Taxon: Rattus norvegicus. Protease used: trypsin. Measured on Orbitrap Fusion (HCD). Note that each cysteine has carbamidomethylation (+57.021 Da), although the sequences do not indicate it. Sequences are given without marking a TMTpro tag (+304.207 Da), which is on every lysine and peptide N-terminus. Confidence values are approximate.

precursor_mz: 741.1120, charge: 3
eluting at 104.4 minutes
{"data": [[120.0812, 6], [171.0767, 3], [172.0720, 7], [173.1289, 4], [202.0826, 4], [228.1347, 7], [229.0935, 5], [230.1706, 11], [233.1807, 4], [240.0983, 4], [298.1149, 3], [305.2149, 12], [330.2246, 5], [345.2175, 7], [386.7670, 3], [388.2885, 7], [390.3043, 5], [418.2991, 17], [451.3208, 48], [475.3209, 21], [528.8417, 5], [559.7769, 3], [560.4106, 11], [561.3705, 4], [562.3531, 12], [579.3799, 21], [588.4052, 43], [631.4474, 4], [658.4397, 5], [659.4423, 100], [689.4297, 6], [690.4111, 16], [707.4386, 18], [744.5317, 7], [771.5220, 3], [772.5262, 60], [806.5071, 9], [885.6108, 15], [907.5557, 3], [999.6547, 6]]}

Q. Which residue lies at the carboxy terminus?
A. K, lysine.

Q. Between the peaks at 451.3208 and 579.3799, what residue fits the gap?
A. Gap 128.0591: glutamine (Q), residue mass 128.0586.

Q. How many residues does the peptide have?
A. The peptide is 16 residues long.

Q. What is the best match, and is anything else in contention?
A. LGIAILNGGNSTVQQK
Probability: 99%
Lower-ranked matches: none found

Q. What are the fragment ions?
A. 172.0720 is int NG; 202.0826 is int NS; 228.1347 is int LN; 229.0935 is int NGG; 305.2149 is whole tag; 390.3043 is a1; 418.2991 is b1; 451.3208 is y1; 475.3209 is b2; 560.4106 is a3; 561.3705 is y2-H2O; 562.3531 is y2-NH3; 579.3799 is y2; 588.4052 is b3; 631.4474 is a4; 659.4423 is b4; 689.4297 is y3-H2O; 690.4111 is y3-NH3; 707.4386 is y3; 744.5317 is a5; 772.5262 is b5; 806.5071 is y4; 885.6108 is b6; 907.5557 is y5; 999.6547 is b7

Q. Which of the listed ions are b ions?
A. b1, b2, b3, b4, b5, b6 and b7.

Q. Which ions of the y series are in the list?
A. y1, y2, y3, y4 and y5.